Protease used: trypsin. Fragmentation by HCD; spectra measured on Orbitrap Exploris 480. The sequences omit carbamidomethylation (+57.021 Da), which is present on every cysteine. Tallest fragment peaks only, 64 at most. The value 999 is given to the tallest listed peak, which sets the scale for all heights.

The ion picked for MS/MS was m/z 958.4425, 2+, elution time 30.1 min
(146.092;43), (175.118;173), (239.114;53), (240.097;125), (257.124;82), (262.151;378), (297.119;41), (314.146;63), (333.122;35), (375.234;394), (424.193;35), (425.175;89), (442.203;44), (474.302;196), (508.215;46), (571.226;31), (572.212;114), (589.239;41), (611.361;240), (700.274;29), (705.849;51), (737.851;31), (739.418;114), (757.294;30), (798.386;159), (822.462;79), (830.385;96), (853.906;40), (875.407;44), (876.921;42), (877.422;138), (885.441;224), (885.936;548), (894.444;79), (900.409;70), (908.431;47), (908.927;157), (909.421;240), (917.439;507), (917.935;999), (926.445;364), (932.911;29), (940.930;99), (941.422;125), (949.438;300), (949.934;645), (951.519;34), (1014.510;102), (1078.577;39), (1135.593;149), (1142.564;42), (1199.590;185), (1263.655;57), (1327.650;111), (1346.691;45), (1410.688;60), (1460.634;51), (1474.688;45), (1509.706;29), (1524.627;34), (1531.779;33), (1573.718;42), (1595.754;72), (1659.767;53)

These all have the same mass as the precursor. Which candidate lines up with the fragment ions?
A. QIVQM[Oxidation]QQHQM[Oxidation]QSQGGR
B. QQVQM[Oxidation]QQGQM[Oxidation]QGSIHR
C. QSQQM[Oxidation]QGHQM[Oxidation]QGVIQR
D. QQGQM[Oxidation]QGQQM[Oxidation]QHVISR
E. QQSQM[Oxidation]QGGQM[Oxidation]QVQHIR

Option D.

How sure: 0.99
Annotated peaks: precursor-NH3++ (949.934), y3 (375.234), y2 (262.151), precursor-CH4SO++ (926.445), precursor-H2O++ (949.438), y5 (611.361), y4 (474.302), y10 (1199.590), y1 (175.118), y14-CH4SO++ (798.386), y10-CH4SO (1135.593), b2-NH3 (240.097), b5-NH3 (572.212), y6 (739.418), y11 (1327.650), y8 (1014.510), y14++ (830.385), b4-NH3 (425.175), b2 (257.124), b3 (314.146), y12-CH4SO (1410.688), y11-CH4SO (1263.655), b2-H2O (239.114), y14 (1659.767), y12-CH4SO++ (705.849), y12 (1474.688), b4 (442.203), y9 (1142.564), b3-NH3 (297.119), b5 (589.239), y9-CH4SO (1078.577), b4-H2O (424.193), internal GQM[Oxidation] (333.122), b13-NH3 (1524.627), b5-H2O (571.226), y12++ (737.851), b7-NH3 (757.294), b6-NH3 (700.274)